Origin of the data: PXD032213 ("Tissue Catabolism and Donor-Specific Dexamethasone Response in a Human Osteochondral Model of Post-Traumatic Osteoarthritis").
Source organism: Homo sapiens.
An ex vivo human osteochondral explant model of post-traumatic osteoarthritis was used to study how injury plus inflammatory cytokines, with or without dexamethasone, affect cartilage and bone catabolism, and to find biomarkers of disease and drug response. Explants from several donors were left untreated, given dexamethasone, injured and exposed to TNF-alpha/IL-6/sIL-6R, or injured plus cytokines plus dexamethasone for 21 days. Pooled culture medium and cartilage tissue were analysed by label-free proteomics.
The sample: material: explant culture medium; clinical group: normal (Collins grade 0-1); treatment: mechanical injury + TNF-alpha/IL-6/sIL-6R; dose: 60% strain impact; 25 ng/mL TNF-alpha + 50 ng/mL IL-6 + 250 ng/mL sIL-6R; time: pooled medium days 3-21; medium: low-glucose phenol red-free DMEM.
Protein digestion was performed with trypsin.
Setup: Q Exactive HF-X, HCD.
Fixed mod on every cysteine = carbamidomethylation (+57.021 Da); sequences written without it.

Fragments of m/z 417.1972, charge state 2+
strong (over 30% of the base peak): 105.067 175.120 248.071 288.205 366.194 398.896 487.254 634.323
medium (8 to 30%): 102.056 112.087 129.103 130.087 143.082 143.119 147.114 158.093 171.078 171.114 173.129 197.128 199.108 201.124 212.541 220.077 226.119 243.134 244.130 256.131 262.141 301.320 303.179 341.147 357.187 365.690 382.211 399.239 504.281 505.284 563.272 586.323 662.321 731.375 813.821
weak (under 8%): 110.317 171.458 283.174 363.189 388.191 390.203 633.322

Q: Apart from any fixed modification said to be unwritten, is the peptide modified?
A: No.

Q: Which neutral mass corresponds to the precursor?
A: (m/z − 1.00728) × 2 = 832.380 Da.

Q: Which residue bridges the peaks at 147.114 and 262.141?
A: The gap comes to 115.027. The residue that fits is aspartate (D), residue mass 115.027.

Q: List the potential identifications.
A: SCVPGADK
Est. probability: 99%
Next best: nothing close

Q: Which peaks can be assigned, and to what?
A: {"y1": 147.114, "y2": 262.141, "y4": 390.203, "y5": 487.254, "y5^2+": 244.130, "y6": 586.323, "b2": 248.071, "y1-18": 129.103, "y1-17": 130.087, "a2": 220.077, "internal PGA": 226.119, "internal PGAD": 341.147}

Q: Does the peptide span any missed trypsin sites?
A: No site was missed.

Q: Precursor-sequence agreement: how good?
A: Theory gives m/z 417.1947; the error is then +5.9 ppm.

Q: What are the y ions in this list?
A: y1, y2, y4, y5 and y6.